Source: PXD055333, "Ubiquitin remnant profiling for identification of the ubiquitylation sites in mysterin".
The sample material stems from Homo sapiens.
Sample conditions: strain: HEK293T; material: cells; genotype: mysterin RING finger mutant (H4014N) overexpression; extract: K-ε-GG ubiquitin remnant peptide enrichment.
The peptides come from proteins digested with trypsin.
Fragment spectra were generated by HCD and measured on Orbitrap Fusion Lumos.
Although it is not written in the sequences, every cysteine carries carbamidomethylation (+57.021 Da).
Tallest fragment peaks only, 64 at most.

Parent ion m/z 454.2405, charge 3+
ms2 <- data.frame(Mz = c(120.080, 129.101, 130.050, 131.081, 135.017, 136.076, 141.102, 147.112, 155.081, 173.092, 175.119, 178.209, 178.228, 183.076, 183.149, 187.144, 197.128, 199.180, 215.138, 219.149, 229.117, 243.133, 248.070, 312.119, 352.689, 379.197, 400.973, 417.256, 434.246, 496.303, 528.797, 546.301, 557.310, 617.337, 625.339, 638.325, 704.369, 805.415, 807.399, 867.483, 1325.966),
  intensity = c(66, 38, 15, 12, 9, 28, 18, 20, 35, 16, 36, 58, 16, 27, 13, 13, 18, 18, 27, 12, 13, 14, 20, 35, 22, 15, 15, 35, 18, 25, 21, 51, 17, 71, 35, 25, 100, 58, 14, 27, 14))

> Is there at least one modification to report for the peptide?
Yes, the peptide is modified: a diglycine remnant of ubiquitin on K10.

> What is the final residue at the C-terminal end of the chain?
Arginine [R].

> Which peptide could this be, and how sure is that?
EAELLTSAEK[GG]R - 99%

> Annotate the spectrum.
173.092 a2
175.119 y1
183.076 b2-H2O
312.119 b3-H2O
352.689 y5^2+
417.256 y2
546.301 y3
617.337 y4
704.369 y5
805.415 y6

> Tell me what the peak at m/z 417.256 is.
For m/z 417.256, the assignment is y2: the last 2 residues (KR), charge 1+.

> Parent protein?
Mitotic checkpoint serine/threonine-protein kinase BUB1 beta (BUB1B, O60566), residues 429 to 439.

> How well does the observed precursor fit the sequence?
+0.2 ppm, based on a calculated m/z of 454.2404.

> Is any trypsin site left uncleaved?
Missed cleavages: none.